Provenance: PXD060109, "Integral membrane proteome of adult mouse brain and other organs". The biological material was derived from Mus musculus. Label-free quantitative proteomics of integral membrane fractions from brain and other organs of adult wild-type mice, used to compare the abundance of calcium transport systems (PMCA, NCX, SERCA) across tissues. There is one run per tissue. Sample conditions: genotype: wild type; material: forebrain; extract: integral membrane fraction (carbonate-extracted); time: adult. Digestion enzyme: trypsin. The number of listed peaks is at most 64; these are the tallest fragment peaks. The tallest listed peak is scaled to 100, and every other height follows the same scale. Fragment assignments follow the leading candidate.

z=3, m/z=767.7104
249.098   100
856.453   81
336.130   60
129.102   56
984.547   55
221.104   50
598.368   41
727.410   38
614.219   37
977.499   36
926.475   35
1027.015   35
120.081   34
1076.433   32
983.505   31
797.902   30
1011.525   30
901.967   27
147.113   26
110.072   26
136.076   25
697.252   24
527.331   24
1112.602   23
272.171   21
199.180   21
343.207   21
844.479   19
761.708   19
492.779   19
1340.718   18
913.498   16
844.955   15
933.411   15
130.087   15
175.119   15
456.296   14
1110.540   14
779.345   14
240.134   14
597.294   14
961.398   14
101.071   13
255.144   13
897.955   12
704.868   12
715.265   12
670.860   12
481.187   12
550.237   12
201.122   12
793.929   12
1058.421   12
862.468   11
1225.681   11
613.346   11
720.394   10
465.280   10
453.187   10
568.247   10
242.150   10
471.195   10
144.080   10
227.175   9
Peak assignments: immonium Q = 101.071; immonium H = 110.072; immonium F = 120.081; immonium Y = 136.076; y1 = 175.119; a2 = 221.104; internal LQ = 242.150; b2 = 249.098; y2-NH3 = 255.144; y2 = 272.171; b3 = 336.130; y3 = 343.207; y4 = 456.296; b4-H2O = 481.187; y9++ = 492.779; y5 = 527.331; y6 = 598.368; y11++ = 613.346; b5 = 614.219; y12++ = 670.860; b6-H2O = 697.252; b6 = 715.265; y13++ = 720.394; y7 = 727.410; parent-H2O+++ = 761.708; b13-NH3++ = 779.345; y14++ = 793.929; y8 = 856.453; y16++ = 901.967; a8 = 933.411; b8 = 961.398; y17++ = 983.505; y9 = 984.547; y18++ = 1027.015; b9-H2O = 1058.421; b9 = 1076.433; y10 = 1112.602; y11 = 1225.681; y12 = 1340.718
Ranking:
1. (pyro)-QHSYDTFVDLQKEEAALAPR, probability 0.99
Formula: C102H153N27O34
Matched intensity: 69%
Backbone bonds with an ion: 18 of 19
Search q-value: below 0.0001
Source protein: Glutamate receptor ionotropic, NMDA 2B (Grin2b, Q01097)
Protein positions: 1301-1320
Species: Mus musculus